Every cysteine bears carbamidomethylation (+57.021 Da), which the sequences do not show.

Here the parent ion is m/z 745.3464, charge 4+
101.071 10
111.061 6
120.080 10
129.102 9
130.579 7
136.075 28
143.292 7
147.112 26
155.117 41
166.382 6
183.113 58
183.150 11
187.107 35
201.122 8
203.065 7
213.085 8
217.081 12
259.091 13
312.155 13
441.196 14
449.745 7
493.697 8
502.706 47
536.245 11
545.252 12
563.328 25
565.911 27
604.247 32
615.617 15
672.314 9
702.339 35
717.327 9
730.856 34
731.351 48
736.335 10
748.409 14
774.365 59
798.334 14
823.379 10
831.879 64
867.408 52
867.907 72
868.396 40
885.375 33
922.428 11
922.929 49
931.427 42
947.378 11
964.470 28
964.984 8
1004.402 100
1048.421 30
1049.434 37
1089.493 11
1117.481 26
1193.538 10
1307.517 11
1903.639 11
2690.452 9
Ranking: {"CRGTELDDGIQADSGPINDTDANPRYK": 0.99}
Mass error: +3.1 ppm
Share of listed intensity explained: 62%
Protein match: Caspase-7 (CASP7, P55210)
Position in protein: 186-212
Protein's organism: Homo sapiens
Neutral mass: 2977.356 Da
Peak annotations: 1004.402 [b9] | 867.907 [y16²⁺ isotope] | 831.879 [y15²⁺] | 774.365 [y14²⁺] | 867.408 [y16²⁺] | 922.929 [y17-NH3²⁺] | 502.706 [b9²⁺] | 931.427 [y17²⁺] | 1049.434 [b20-H2O²⁺] | 702.339 [y12²⁺] | 730.856 [y13²⁺] | 604.247 [b5] | 964.470 [y8] | 136.075 [imm Y] | 147.112 [y1] | 1117.481 [b10] | 563.328 [y4] | 748.409 [y6] | 217.081 [int. DT] | 922.428 [y17-H2O²⁺] | 1089.493 [a10] | 947.378 [b8] | 1193.538 [y10] | 101.071 [imm Q] | 823.379 [y15-NH3²⁺] | 717.327 [b6] | 129.102 [y1-H2O] | 493.697 [b9-H2O²⁺] | 203.065 [int. DS]

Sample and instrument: Sample organism: Homo sapiens. Sample conditions: material: colorectal tissue, microdissected cells (FFPE); clinical group: normal mucosa. For these spectra the fragmentation method was HCD.